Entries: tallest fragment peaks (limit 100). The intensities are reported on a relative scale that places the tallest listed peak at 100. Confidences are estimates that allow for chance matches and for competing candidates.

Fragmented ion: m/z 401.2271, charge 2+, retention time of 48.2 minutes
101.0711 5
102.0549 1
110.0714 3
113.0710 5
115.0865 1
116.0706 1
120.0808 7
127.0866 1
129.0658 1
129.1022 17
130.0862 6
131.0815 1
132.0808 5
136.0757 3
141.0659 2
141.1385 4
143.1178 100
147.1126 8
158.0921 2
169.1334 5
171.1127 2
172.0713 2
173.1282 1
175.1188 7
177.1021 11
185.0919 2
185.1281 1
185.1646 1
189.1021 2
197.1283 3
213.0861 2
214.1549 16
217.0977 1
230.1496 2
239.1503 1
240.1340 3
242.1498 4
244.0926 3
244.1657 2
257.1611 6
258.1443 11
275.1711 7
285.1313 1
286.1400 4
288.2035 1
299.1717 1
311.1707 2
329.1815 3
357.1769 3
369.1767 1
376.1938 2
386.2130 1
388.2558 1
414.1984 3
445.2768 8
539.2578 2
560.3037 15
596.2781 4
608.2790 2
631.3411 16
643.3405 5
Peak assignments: 147.1126 -> y1 +K, 275.1711 -> y2 +Q, 388.2558 -> y3 +L, 445.2768 -> y4 +G, 560.3037 -> y5 +D, 631.3411 -> y6 +A, 171.1127 -> b1 +[Carbamidomethyl]-L, 242.1498 -> b2 +A, 357.1769 -> b3 +D, 414.1984 -> b4 +G, 129.1022 -> y1-H2O, 130.0862 -> y1-NH3, 257.1611 -> y2-H2O, 258.1443 -> y2-NH3, 143.1178 -> a1, 214.1549 -> a2, 329.1815 -> a3, 244.0926 -> internal ADG, 286.1400 -> internal DGL, 299.1717 -> internal GLQ, 101.0711 -> imm Q
Suggested sequence: [Carbamidomethyl]-LADGLQK
Certainty: 85%
PTMs: carbamidomethylation on the N-terminus
Calculated monoisotopic mass: 800.4392 Da
Mass error: +0.5 ppm
Taxon: Homo sapiens

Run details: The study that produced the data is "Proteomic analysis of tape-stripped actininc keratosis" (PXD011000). Sample from Homo sapiens. Recorded for this sample: material: skin stratum corneum (tape strip); clinical group: actinic keratosis lesion. The digestion used trypsin. These are HCD spectra acquired on Q Exactive.